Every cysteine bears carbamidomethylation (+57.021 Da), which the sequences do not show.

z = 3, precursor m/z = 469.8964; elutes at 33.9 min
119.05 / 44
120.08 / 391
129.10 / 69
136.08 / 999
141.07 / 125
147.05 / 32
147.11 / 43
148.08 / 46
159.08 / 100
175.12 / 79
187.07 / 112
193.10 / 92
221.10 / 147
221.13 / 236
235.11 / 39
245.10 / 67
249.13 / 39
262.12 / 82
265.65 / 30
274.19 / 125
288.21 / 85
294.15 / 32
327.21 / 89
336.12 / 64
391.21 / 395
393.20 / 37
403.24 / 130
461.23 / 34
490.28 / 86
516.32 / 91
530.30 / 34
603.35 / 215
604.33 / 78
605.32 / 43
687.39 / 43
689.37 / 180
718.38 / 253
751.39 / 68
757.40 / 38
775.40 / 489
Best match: EFHETFSPATNK - low
What each peak is: 120.08 (immonium F), 129.10 (y1-H2O), 147.11 (y1), 249.13 (a2), 265.65 (y5²⁺)

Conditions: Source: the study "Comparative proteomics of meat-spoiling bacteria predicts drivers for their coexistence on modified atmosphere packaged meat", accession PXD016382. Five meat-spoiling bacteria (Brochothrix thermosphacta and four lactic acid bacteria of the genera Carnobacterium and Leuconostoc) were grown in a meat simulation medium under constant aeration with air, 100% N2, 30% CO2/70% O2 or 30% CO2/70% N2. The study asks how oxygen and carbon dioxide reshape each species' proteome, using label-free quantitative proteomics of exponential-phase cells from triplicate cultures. Sample conditions: material: bacterial cells; medium: meat simulation medium; time: exponential growth phase. The digesting enzyme was trypsin. Acquired on Q Exactive HF-X with HCD.